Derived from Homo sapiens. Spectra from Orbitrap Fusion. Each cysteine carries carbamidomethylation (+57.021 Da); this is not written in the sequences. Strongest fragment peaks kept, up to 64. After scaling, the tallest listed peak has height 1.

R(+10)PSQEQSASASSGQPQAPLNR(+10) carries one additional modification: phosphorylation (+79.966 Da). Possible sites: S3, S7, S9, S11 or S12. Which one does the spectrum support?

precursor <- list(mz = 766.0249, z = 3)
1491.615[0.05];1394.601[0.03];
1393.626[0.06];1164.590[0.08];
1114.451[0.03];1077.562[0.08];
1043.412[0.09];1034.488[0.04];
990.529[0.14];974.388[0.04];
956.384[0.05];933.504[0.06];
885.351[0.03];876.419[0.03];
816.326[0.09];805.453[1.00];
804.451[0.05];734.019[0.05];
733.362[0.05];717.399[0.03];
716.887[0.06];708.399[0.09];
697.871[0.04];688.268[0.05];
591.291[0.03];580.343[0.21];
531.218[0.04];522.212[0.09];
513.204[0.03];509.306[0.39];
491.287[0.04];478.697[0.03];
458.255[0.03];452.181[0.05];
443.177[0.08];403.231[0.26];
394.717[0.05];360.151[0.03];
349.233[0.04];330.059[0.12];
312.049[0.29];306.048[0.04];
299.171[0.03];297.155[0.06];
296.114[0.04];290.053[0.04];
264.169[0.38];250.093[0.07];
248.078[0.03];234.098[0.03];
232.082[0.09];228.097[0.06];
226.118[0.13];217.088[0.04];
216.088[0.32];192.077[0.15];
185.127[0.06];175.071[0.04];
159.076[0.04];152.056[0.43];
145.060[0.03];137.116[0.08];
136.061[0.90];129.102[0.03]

ion(s): b3^2+ at 216.088, b5 at 688.268 and b6 at 816.326 | fits: S3 | does not fit: S7. S3 accounts for b3^2+ at 216.088, b7^2+ at 452.181 and b6 at 816.326, which S9 cannot do. b3^2+ at 216.088, b6 at 816.326 and y11 at 1164.590 can be explained by S3 but not by S11. S3 carries the modification: R(+10)PS(ph)QEQSASASSGQPQAPLNR(+10).

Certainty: secure, 99%
Peak labels: [(145.06, "internal SG"), (159.08, "internal SA"), (175.07, "internal SS"), (185.13, "y1"), (216.09, "b3^2+"), (226.12, "internal QP"), (264.17, "b2"), (297.16, "internal PQA"), (299.17, "y2"), (360.15, "internal SSGQ"), (394.72, "y7-NH3^2+"), (403.23, "y7^2+"), (443.18, "b7-H2O^2+"), (452.18, "b7^2+"), (478.70, "b8-H2O^2+"), (509.31, "y4"), (522.21, "b9-H2O^2+"), (531.22, "b9^2+"), (580.34, "y5"), (688.27, "b5"), (708.40, "y6"), (733.36, "prec-H3PO4^3+"), (805.45, "y7"), (816.33, "b6"), (876.42, "b8-H3PO4"), (885.35, "b7-H2O"), (933.50, "y8"), (956.38, "b8-H2O"), (974.39, "b8"), (990.53, "y9"), (1034.49, "b10-H3PO4"), (1043.41, "b9-H2O"), (1077.56, "y10"), (1114.45, "b10-H2O"), (1164.59, "y11"), (1393.63, "b14-H3PO4"), (1491.62, "b14")]